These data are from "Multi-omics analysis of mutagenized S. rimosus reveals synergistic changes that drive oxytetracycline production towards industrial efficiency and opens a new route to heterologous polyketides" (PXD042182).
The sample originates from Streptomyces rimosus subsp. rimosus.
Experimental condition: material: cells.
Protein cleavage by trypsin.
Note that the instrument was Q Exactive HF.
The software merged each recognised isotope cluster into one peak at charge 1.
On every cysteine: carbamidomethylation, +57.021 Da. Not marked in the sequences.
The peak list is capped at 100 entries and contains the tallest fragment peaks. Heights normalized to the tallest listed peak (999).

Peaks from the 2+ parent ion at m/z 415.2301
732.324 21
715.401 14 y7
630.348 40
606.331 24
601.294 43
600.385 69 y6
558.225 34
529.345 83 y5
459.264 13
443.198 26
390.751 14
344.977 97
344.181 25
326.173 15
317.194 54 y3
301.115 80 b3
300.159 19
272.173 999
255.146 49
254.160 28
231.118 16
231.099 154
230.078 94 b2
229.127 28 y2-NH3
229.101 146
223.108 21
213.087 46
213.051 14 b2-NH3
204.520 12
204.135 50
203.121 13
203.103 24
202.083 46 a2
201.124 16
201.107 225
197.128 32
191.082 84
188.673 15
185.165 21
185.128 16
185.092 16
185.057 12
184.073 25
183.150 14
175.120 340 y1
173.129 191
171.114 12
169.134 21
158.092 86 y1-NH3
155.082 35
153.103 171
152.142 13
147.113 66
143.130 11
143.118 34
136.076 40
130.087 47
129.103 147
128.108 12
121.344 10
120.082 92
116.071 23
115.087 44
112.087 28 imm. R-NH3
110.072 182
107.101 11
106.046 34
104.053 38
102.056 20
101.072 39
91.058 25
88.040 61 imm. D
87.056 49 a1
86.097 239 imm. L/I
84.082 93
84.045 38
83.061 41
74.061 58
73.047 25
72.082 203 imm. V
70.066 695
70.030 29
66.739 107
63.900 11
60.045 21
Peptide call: NDALVAAR, probability 95%
Modifications: none | Calculated mass: 828.4454 Da | Mass error: +0.3 ppm | Backbone bonds with an ion: 5 of 7 | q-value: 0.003 | From protein: CDP-glycerol:poly(Glycerophosphate) glycerophosphotransferase (tagF1, A0ABY3Z5T2) | Residues the ladder does not order: L4-V5